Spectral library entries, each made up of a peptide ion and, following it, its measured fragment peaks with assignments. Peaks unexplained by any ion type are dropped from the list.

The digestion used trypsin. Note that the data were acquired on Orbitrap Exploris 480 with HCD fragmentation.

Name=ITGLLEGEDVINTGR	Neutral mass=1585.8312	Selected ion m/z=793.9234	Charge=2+
#|mass/charge|RA|Ion
1|175.1192|10|y1
2|187.1434|14|a2
3|197.1281|7|b2-H2O
4|215.1386|22|b2
5|232.1396|5|y2
6|254.1494|29|b3-H2O
7|272.1599|40|b3
8|284.1978|7|int GLL
9|333.1884|6|y3
10|357.2497|38|a4
11|385.2444|43|b4
12|429.2156|16|y4-H2O
13|447.2304|19|y4
14|470.3317|8|a5
15|498.3282|7|b5
16|560.3143|16|y5
17|659.3857|16|y6
18|774.4101|19|y7
19|785.4163|5|prec-NH3++
20|903.4542|12|y8
21|960.4734|99|y9
22|1071.5009|8|y10-H2O
23|1089.5155|100|y10
24|1202.6012|68|y11
25|1315.6787|6|y12
26|1372.7062|23|y13
P(correct): 0.99

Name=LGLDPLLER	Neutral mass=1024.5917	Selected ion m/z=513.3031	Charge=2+
#|mass/charge|RA|Ion
1|102.0548|6|E immonium
2|143.1176|14|a2
3|171.1127|22|b2
4|175.1196|11|y1
5|284.1970|7|b3
6|314.1935|8|y5++
7|399.2230|23|b4
8|417.2440|5|y3
9|496.2762|6|b5
10|530.3271|6|y4
11|627.3821|100|y5
12|742.4103|31|y6
13|855.4958|12|y7
14|912.5118|33|y8
P(correct): 0.99